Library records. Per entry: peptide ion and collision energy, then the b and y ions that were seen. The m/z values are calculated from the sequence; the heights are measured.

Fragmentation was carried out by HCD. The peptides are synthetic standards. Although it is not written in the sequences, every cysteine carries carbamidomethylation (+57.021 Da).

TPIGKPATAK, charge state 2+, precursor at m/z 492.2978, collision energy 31
147.113 : 12 (y1)
199.108 : 26 (b2)
218.150 : 7 (y2)
308.195 : 1 (y6(2+))
312.192 : 9 (b3)
319.198 : 4 (y3)
336.706 : 2 (y7(2+))
369.213 : 4 (b4)
383.727 : 1 (b8(2+))
390.235 : 1 (y4)
393.248 : 16 (y8(2+))
419.245 : 2 (b9(2+))
441.774 : 100 (y9(2+))
487.287 : 42 (y5)
497.308 : 5 (b5)
615.382 : 7 (y6)
665.398 : 3 (b7)
672.404 : 82 (y7)
766.446 : 2 (b8)
785.488 : 46 (y8)
837.483 : 4 (b9)
882.541 : 6 (y9)

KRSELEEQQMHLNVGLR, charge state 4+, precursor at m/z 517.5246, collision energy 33
175.119 : 100 (y1)
251.143 : 9 (b4(2+))
288.203 : 24 (y2)
307.685 : 14 (b5(2+))
345.224 : 39 (y3)
372.206 : 19 (b6(2+))
404.743 : 24 (y7(2+))
436.727 : 21 (b7(2+))
444.293 : 19 (y4)
470.263 : 29 (y8(2+))
485.245 : 19 (y12(3+))
500.757 : 14 (b8(2+))
501.278 : 37 (b4)
534.293 : 20 (y9(2+))
541.935 : 5 (b13(3+))
558.336 : 60 (y5)
564.786 : 11 (b9(2+))
598.322 : 33 (y10(2+))
614.362 : 16 (b5)
646.999 : 8 (y16(3+))
662.843 : 43 (y11(2+))
671.420 : 53 (y6)
698.836 : 14 (b11(2+))
727.364 : 26 (y12(2+))
743.405 : 23 (b6)
808.479 : 29 (y7)
872.447 : 14 (b7)
939.519 : 9 (y8)
1067.578 : 5 (y9)

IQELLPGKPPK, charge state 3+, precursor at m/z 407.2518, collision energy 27
147.113 : 12 (y1)
171.113 : 21 (y3(2+))
242.150 : 21 (b2)
244.166 : 4 (y2)
312.197 : 54 (y6(2+))
341.218 : 45 (y3)
368.739 : 5 (y7(2+))
371.193 : 37 (b3)
469.313 : 2 (y4)
484.277 : 23 (b4)
489.803 : 6 (y9(2+))
526.335 : 12 (y5)
553.832 : 10 (y10(2+))
623.388 : 100 (y6)
736.472 : 7 (y7)
849.556 : 5 (y8)